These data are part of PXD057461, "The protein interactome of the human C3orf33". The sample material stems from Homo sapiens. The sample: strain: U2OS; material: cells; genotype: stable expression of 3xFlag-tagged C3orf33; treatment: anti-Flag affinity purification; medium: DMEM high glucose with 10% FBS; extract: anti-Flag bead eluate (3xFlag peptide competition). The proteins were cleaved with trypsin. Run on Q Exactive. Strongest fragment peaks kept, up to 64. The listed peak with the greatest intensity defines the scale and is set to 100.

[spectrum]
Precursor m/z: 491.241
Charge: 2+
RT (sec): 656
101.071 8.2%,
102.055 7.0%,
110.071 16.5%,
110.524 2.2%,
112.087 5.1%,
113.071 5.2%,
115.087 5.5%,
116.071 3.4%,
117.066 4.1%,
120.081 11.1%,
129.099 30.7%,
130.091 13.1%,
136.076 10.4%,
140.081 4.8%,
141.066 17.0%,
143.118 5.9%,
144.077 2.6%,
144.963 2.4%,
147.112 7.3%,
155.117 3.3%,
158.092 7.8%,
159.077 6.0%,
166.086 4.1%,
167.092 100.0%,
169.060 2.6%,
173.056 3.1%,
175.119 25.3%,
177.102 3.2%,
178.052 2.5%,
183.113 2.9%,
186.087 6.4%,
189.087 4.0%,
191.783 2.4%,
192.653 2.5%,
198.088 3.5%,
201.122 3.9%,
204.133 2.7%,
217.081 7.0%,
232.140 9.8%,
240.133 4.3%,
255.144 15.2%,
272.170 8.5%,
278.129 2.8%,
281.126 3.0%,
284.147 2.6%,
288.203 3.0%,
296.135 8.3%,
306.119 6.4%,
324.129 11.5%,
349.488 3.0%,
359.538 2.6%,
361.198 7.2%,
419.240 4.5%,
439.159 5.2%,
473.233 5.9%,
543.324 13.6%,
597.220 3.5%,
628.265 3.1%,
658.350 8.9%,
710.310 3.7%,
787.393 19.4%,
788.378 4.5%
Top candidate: [Carbamidomethyl]-HEDSAIPR
Assignment confidence: 65%
Other possibilities: H[Carbamidomethyl]EDSAIPR (25%)
Positional isomers that this scan does not fully resolve.
Neutral mass: 980.467 Da
Fragment assignments (first sequence): 175.119 y(1) +R; 272.170 y(2) +P; 543.324 y(5) +SAI; 658.350 y(6) +D; 787.393 y(7) +E; 324.129 b(2) +[Carbamidomethyl]-HE; 439.159 b(3) +D; 597.220 b(5) +SA; 710.310 b(6) +I; 158.092 y(1)-NH3; 255.144 y(2)-NH3; 306.119 b(2)-H2O; 167.092 a(1); 296.135 a(2); 141.066 internal SA-H2O; 159.077 internal SA; 102.055 imm E; 110.071 imm H; 112.087 imm R-NH3